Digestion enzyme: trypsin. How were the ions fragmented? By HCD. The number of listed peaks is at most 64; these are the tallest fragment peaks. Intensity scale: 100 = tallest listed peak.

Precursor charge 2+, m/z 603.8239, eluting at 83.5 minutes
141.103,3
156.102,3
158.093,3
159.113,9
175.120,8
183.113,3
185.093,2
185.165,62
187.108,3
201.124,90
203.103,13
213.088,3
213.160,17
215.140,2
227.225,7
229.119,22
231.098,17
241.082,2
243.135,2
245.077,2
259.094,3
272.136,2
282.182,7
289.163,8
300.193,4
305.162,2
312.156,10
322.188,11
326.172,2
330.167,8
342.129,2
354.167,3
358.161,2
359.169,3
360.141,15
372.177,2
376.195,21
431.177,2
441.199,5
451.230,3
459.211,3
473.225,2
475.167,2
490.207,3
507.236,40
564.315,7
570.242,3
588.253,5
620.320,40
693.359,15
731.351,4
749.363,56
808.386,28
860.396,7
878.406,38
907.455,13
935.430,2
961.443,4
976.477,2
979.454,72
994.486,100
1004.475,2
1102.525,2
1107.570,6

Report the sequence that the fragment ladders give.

Since the precursor at m/z 603.8239 has charge 2+, its neutral mass is 1205.633 Da.

y fragments, read from the C-terminus, starting with one water and one proton (19.018):
y1 175.120: +156.102 = R
y2 322.188: +147.068 = F
y3 451.230: +129.042 = E
y4 564.315: +113.085 = L/I
y5 693.359: +129.044 = E
y6 808.386: +115.027 = D
y7 907.455: +99.069 = V
y8 994.486: +87.031 = S
y9 1107.570: +113.084 = L/I
From the last y ion to the intact peptide (MH+): 99.07 = V

Beginning at a proton (1.007), read the b ions from the N-terminus:
b2 213.160: +212.153 = a mass that would fit L/I + V
b3 300.193: +87.033 = S

The matching sequence is VISVDELEFR, which has a calculated mass of 1205.629 Da. The masses do not tell L from I, so that choice is not read from the ladders.

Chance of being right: 99%
Explained peaks: 175.120 = y1, 322.188 = y2, 451.230 = y3, 564.315 = y4, 693.359 = y5, 808.386 = y6, 907.455 = y7, 994.486 = y8, 1107.570 = y9, 213.160 = b2, 300.193 = b3, 158.093 = y1-NH3, 305.162 = y2-NH3, 976.477 = y8-H2O, 282.182 = b3-H2O, 185.165 = a2, 354.167 = ELE-H2O internal, 358.161 = DEL internal, 372.177 = ELE internal, 431.177 = SVDE internal
Looks chimeric with: DITEEIMSGGR, charge 2, m/z 604.29; its peaks: 229.119 = b2, 289.163 = y3, 330.167 = b3, 376.195 = y4, 459.211 = b4, 507.236 = y5, 588.253 = b5, 620.320 = y6, 749.363 = y7, 878.406 = y8, 979.454 = y9